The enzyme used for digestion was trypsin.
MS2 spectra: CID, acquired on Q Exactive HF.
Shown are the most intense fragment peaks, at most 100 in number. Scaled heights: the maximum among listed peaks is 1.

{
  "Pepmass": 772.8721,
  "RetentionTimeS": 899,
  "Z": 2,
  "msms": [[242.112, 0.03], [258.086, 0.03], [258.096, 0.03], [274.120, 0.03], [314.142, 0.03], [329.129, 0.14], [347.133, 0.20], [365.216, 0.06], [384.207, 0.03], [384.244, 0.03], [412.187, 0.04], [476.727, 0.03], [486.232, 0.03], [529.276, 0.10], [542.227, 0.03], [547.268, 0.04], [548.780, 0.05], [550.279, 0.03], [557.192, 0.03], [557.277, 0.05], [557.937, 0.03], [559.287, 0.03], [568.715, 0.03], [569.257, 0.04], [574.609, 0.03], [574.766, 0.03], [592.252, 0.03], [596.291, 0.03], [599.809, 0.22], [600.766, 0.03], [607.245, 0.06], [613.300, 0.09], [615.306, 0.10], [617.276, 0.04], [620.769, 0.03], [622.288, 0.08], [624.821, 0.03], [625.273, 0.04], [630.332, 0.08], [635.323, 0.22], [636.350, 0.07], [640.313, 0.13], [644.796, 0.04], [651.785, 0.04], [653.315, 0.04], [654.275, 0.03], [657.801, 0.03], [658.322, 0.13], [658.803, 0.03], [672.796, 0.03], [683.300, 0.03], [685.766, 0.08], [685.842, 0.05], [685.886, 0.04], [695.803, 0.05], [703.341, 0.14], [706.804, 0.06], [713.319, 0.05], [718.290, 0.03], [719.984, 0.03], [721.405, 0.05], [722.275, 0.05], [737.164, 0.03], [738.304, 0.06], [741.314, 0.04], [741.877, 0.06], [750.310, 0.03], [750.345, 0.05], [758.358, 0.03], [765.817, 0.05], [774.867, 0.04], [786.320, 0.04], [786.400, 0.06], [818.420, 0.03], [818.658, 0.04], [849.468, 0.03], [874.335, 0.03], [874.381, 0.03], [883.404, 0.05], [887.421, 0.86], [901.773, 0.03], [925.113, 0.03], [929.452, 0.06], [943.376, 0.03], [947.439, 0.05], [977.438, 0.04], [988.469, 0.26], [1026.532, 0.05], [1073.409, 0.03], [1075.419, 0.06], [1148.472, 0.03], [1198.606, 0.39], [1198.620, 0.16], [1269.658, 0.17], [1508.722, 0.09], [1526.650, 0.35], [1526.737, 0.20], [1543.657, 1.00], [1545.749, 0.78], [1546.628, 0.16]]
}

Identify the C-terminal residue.
Arginine, i.e. R.

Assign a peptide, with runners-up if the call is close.
1) C[Propionamide]TAPLTPSSSPEQR | 90%

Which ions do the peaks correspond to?
887.421 (y8), 1198.606 (y11), 988.469 (y9), 635.323 (y12++), 599.809 (y11++), 347.133 (b3), 1269.658 (y12), 329.129 (b3-H2O), 703.341 (y6), 658.322 (b6), 640.313 (b6-H2O), 529.276 (y4), 630.332 (a6), 929.452 (b9), 557.277 (b5), 685.842 (y13++), 486.232 (y9-NH3++), 258.086 (b2-H2O)

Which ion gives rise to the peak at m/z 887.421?
The identity of the m/z 887.421 peak is y8: the last 8 residues (PSSSPEQR), charge 1+.

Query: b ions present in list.
b3, b5, b6 and b9.